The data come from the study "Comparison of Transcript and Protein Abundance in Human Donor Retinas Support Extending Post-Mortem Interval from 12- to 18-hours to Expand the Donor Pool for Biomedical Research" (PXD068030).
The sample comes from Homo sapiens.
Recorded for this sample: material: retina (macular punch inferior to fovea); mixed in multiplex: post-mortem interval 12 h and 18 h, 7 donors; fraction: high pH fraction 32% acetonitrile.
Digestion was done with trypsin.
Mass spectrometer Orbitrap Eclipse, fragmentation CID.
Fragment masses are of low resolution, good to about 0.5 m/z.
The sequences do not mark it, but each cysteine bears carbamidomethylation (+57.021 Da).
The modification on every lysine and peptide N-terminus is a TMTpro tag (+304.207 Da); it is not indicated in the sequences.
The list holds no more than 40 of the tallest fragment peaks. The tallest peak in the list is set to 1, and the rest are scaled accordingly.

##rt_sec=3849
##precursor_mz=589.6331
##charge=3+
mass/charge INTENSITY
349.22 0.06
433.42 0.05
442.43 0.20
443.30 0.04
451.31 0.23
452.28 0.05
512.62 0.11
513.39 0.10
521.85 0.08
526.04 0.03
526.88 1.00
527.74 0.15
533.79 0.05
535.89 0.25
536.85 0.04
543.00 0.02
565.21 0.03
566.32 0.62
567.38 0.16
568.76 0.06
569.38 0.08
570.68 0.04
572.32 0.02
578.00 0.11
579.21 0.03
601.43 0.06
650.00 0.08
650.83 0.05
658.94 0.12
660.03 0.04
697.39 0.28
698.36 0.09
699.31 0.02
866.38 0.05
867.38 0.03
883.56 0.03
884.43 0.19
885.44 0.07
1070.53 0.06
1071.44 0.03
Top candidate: FNCGTWMDK [almost certain, 99%]
Mods: only the fixed ones
Molecular formula: C66[13C]14H121N15[15N]4O21S2
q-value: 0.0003
Order not shown by the fragments: F1-T5, M7-D8
Identified fragments: 349.22 = y3 2+, 442.43 = y4 2+, 451.31 = y1, 526.88 = b6-H2O 2+, 535.89 = b6 2+, 566.32 = y2 or b2, 650.00 = b8-H2O 2+ or y8-NH3 2+, 658.94 = b8 2+, 697.39 = y3, 883.56 = y4, 884.43 = b5, 885.44 = b5 isotope, 1070.53 = b6, 1071.44 = b6 isotope